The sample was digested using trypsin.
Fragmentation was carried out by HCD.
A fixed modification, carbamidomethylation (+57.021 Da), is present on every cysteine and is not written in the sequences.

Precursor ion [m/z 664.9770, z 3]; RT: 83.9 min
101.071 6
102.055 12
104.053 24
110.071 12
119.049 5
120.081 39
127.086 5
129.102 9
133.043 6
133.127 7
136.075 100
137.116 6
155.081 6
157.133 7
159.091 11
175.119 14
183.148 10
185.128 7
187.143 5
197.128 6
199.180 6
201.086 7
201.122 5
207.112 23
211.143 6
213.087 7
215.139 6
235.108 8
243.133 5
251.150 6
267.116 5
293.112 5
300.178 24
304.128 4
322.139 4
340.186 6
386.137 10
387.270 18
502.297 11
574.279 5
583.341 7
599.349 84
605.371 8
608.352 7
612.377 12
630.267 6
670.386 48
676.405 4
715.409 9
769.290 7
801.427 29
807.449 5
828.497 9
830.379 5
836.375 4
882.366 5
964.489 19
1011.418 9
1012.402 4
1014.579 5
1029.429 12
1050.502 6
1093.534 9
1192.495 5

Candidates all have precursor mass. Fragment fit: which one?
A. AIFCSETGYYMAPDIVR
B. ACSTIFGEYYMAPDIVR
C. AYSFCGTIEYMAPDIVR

The peptide is AYSFCGTIEYMAPDIVR (C). How many b and y ions match? 11 for A, 10 for B and 13 for C.

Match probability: 99%
Marked peaks: Y immonium (136.075); y5 (599.349); y6 (670.386); F immonium (120.081); y7 (801.427); M immonium (104.053); y5 2+ (300.178); a2 (207.112); y8 (964.489); y3 (387.270); y1 (175.119); E immonium (102.055); b9 (1029.429); y4 (502.297); b9-H2O (1011.418); y9 (1093.534); b2 (235.108); internal PD (213.087); b7-H2O (769.290); internal TI (215.139); internal TI-H2O (197.128); C(cam) immonium (133.043); b10 (1192.495); internal TI-CO (187.143); internal IE (243.133); internal EY (293.112); b3-H2O (304.128); b3 (322.139)